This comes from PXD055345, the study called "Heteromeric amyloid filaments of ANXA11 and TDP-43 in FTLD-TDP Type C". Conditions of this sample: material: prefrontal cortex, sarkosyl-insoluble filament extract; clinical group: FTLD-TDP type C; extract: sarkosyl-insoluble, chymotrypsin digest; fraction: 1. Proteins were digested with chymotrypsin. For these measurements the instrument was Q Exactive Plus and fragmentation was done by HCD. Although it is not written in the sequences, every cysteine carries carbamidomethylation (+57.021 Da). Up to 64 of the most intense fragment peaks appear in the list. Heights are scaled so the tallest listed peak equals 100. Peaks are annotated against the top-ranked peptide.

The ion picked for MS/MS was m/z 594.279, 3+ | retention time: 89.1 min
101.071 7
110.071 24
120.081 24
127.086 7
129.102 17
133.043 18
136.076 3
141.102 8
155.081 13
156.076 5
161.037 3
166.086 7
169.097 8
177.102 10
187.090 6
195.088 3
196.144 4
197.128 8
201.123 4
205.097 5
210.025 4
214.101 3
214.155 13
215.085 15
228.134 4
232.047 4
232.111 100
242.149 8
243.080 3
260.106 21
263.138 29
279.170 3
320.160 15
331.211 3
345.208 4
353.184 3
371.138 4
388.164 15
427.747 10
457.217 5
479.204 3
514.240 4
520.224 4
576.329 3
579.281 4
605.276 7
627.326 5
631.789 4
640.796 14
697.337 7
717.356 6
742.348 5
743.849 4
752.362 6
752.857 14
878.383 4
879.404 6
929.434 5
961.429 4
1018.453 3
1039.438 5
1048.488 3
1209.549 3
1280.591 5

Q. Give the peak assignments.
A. 166.086 = y1 | 263.138 = y2 | 320.160 = y3 | 457.217 = y4 | 514.240 = y5 | 627.326 = y6 | 742.348 = y7 | 879.404 = y8 | 1039.438 = y9 | 520.224 = y9++ | 1209.549 = y11 | 605.276 = y11++ | 1280.591 = y12 | 640.796 = y12++ | 697.337 = y13++ | 260.106 = b2 | 388.164 = b3 | 631.789 = y12-H2O++ | 752.362 = y14-H2O++ | 752.857 = y14-NH3++ | 371.138 = b3-NH3 | 133.043 = a1 | 232.111 = a2 | 127.086 = int(GP-CO) | 155.081 = int(GP) | 195.088 = int(GH) | 214.155 = int(QI-CO) | 228.134 = int(VQ) | 242.149 = int(QI) | 101.071 = Imm-Q | 110.071 = Imm-H | 120.081 = Imm-F

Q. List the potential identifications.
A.
1. CVQIAGLCHDLGHGPF	confident, 99%